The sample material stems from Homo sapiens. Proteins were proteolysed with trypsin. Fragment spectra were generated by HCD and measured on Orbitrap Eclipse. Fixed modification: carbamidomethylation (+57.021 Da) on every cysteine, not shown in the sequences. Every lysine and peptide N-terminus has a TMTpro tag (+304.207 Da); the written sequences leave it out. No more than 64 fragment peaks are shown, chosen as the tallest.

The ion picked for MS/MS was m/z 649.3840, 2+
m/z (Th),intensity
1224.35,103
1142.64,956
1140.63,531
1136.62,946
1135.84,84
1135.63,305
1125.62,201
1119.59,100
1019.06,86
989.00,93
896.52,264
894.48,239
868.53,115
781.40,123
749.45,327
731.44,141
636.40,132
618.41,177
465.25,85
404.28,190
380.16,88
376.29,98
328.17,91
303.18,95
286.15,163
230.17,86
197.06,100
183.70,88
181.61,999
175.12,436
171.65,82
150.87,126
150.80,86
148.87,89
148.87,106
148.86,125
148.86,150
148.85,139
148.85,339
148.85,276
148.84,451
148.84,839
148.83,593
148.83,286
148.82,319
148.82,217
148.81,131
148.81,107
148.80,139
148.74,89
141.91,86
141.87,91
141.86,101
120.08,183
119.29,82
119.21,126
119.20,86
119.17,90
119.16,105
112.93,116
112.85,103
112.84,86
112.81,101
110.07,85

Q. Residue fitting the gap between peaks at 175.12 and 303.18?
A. Delta = 128.06; match: glutamine (Q) (residue mass 128.06).

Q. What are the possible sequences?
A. VITMFVQR (confidence 0.99)

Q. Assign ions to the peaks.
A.
m/z 120.08: immonium F
m/z 175.12: y1
m/z 286.15: y2-NH3
m/z 303.18: y2
m/z 376.29: a1
m/z 404.28: b1
m/z 618.41: b3
m/z 731.44: b4-H2O
m/z 749.45: b4
m/z 781.40: y6
m/z 868.53: a5
m/z 894.48: y7
m/z 896.52: b5

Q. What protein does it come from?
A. X-ray repair cross-complementing protein 5 (XRCC5, P13010), residues 37 to 44.

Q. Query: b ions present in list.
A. b1, b3, b4 and b5.

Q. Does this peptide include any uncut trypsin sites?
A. No.

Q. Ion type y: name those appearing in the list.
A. y1, y2, y6 and y7.